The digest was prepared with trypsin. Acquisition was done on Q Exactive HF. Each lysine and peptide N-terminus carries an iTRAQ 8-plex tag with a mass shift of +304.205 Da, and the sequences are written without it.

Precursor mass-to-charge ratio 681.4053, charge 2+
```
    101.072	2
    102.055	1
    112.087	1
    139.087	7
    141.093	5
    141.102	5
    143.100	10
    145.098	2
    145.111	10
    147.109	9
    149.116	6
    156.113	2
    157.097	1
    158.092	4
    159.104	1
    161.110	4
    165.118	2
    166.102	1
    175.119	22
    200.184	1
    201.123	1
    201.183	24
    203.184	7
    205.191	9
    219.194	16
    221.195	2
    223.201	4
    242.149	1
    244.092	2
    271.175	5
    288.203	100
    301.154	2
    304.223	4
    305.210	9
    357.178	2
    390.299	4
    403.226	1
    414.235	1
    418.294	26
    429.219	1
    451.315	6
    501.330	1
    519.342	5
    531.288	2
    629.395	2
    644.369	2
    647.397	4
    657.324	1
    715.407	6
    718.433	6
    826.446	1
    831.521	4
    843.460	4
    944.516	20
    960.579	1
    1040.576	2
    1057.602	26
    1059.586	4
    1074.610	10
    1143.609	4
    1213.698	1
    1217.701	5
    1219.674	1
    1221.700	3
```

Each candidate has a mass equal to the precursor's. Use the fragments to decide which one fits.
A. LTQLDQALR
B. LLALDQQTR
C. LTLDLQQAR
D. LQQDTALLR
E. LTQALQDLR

Result: E, LTQALQDLR.

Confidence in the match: very strong, 99%
Marked peaks:
175.12  y1 +R
288.20  y2 +L
403.23  y3 +D
531.29  y4 +Q
644.37  y5 +L
715.41  y6 +A
843.46  y7 +Q
944.52  y8 +T
418.29  b1 +L
519.34  b2 +T
647.40  b3 +Q
718.43  b4 +A
831.52  b5 +L
1074.61  b7 +QD
158.09  y1-17
271.18  y2-17
826.45  y7-17
501.33  b2-18
629.40  b3-18
1057.60  b7-17
390.30  a1
242.15  internal-LQ
244.09  internal-QD
357.18  internal-LQD
414.24  internal-TQAL
101.07  imm. Q
112.09  imm. R-17
305.21  intact tag